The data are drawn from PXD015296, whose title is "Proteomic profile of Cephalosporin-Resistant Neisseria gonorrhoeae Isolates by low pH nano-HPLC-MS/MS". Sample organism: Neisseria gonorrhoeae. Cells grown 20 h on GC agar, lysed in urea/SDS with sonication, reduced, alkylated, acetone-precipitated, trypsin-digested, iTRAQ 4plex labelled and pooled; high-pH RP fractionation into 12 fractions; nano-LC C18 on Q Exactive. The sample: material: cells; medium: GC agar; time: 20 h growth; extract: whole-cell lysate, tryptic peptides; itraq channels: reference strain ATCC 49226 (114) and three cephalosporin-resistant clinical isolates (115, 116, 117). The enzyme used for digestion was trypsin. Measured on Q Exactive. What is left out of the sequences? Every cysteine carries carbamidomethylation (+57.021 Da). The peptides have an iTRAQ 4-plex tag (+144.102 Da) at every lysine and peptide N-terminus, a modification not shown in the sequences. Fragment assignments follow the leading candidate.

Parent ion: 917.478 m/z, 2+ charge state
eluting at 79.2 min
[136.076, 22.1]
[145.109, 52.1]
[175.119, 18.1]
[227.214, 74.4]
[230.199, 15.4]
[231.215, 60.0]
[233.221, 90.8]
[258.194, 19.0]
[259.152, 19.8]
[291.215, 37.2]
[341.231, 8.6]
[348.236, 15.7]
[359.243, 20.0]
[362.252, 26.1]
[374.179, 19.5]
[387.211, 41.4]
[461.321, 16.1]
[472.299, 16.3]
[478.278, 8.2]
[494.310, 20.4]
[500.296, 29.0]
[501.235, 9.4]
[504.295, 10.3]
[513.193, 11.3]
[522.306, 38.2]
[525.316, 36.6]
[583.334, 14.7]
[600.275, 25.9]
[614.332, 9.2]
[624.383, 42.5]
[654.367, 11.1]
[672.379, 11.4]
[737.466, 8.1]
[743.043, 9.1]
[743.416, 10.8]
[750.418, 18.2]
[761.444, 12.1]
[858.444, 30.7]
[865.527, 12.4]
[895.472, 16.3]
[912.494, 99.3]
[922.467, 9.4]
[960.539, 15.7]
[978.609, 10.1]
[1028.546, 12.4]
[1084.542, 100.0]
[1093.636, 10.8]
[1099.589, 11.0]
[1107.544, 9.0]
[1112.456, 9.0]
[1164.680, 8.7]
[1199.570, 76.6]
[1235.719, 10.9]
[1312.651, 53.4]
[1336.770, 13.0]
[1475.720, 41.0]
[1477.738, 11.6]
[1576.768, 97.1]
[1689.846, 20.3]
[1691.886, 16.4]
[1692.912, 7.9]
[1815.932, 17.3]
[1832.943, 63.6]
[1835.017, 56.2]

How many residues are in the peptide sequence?
14 residues long.

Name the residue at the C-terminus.
Arginine (R).

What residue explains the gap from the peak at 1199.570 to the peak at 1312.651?
The spacing of 113.081 matches leucine or isoleucine (L/I), whose residue mass is 113.084.

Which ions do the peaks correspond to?
| m/z | ion |
|---|---|
| 1084.542 | y9 |
| 912.494 | y7 |
| 1576.768 | y13 |
| 1199.570 | y10 |
| 1312.651 | y11 |
| 145.109 | whole tag |
| 1475.720 | y12 |
| 522.306 | b3 |
| 136.076 | immonium Y |
| 494.310 | a3 |
| 359.243 | b2 |
| 258.194 | b1 |
| 750.418 | b5 |
| 175.119 | y1 |
| 895.472 | y7-NH3 |
| 230.199 | a1 |
| 504.295 | b3-H2O |
| 922.467 | b7 |
| 614.332 | y4 |
| 1107.544 | b9 |
| 341.231 | b2-H2O |

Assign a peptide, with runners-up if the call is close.
1. ITYIDGDQGLLYYR | 99%

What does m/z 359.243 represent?
What appears at m/z 359.243 is b2, namely the first 2 residues (IT), charge 1+.

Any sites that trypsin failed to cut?
No, none.

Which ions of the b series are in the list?
b1, b2, b3, b5, b7 and b9.

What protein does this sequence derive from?
Citrate synthase (gltA, A0A1D3I821), residues 57 to 70 (not unique: other genes encoding it, 1).